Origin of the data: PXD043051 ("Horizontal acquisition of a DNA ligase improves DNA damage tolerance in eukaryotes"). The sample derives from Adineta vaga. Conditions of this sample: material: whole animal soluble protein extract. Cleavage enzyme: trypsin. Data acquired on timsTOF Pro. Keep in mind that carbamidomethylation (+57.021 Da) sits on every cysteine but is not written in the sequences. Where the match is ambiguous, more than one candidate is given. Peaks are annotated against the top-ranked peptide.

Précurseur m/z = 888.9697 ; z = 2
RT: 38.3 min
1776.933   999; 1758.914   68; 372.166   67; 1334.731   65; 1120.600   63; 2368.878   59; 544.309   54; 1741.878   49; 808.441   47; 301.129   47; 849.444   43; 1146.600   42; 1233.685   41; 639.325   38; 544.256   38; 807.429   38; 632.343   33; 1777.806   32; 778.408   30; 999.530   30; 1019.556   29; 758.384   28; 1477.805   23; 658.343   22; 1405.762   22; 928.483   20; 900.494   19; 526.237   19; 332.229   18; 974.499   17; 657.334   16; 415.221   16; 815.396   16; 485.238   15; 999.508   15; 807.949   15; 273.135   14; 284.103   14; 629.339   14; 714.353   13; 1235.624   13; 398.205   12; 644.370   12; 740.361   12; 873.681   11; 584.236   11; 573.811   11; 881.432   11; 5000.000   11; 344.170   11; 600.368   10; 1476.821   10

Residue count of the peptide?
It has 17 residues.

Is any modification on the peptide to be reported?
None.

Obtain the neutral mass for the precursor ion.
In daltons, 1775.925, from (m/z − 1.00728) × 2.

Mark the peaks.
332.229  y3
544.309  y5
778.408  y7
849.444  y8
1019.556  y10
1120.600  y11
1233.685  y12
1334.731  y13
1405.762  y14
1476.821  y15
807.429  y16(2+)
301.129  b2
372.166  b3
544.256  b5
657.334  b6
758.384  b7
815.396  b8
928.483  b9
999.530  b10
1146.600  b11
573.811  b11(2+)
526.237  b5-H2O
639.325  b6-H2O
740.361  b7-H2O
714.353  b14-H2O(2+)
273.135  a2
344.170  a3
629.339  a6
900.494  a9
1776.933  prec
398.205  internal-PDGK

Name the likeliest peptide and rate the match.
- YHAATITGLAFSPDGKK, probability 0.99

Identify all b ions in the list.
b2, b3, b5, b6, b7, b8, b9, b10 and b11.